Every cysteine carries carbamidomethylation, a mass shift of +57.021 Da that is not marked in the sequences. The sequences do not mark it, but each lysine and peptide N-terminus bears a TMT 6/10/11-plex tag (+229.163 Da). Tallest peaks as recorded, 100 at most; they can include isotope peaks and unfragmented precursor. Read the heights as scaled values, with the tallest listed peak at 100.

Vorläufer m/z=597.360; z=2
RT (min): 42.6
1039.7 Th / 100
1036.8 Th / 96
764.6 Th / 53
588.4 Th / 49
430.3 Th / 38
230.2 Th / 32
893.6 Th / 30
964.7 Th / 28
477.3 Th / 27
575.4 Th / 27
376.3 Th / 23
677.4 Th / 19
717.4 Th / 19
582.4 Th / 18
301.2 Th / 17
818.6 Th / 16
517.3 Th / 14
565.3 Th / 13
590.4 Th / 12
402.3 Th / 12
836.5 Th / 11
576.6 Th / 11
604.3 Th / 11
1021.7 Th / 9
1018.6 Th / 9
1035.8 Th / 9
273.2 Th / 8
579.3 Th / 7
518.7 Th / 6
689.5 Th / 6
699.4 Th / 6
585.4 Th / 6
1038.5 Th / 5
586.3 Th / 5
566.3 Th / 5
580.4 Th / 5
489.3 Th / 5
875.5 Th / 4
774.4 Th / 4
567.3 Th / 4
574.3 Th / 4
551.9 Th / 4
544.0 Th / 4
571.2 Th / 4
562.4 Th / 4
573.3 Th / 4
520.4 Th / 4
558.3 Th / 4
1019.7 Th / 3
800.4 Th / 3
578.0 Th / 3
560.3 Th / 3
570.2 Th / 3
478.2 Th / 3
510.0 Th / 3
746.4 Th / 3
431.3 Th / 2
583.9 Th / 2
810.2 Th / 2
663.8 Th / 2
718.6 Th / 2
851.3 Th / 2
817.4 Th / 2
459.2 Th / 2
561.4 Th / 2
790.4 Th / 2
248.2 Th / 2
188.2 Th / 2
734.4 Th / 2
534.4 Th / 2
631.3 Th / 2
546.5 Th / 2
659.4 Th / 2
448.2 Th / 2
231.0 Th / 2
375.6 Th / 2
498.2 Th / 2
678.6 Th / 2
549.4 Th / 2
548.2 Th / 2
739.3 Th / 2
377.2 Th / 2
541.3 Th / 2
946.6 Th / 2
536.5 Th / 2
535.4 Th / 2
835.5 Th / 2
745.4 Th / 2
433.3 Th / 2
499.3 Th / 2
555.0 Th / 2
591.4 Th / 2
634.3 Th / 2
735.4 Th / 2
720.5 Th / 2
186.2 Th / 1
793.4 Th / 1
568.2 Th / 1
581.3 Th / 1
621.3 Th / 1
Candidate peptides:
  AESSLTK 0.99
Molecular formula: C46[13C]8H94N10[15N]2O17; Theoretical neutral mass: 1192.7069 Da; Bonds covered: 6 of 6; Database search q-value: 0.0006; Protein match: BPI fold-containing family B member 1 (BPIFB1, Q8TDL5); Position in protein: 459-465; Precursor neutral mass: 1192.705 Da; Order not fixed by the main ion series: none
Ions assigned:
273.2,a1
301.2,b1
376.3,y1
377.2,y1 13C
402.3,a2
430.3,b2
431.3,b2 13C
459.2,y2-H2O
477.3,y2
478.2,y2 13C
489.3,a3
517.3,b3
573.3,y3-NH3
588.4,parent-H2O²⁺
590.4,y3
591.4,y3 13C
604.3,b4
677.4,y4
678.6,y4 13C
699.4,b5-H2O
717.4,b5
718.6,b5 13C
746.4,y5-H2O
764.6,y5
800.4,b6-H2O
875.5,y6-H2O
893.6,y6

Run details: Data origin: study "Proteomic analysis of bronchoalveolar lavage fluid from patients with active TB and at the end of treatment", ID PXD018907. The origin of the sample is Homo sapiens. Experimental condition: material: bronchoalveolar lavage fluid supernatant; mixed groups: active TB pretreatment and end of treatment in one TMT set; extract: albumin and IgG depleted, C18 StageTip fractionated peptides; fraction: fraction 3. Protease for the digest: trypsin. MS instrument: Orbitrap Fusion Lumos | fragmentation: CID. Fragment tolerance: 0.5 m/z.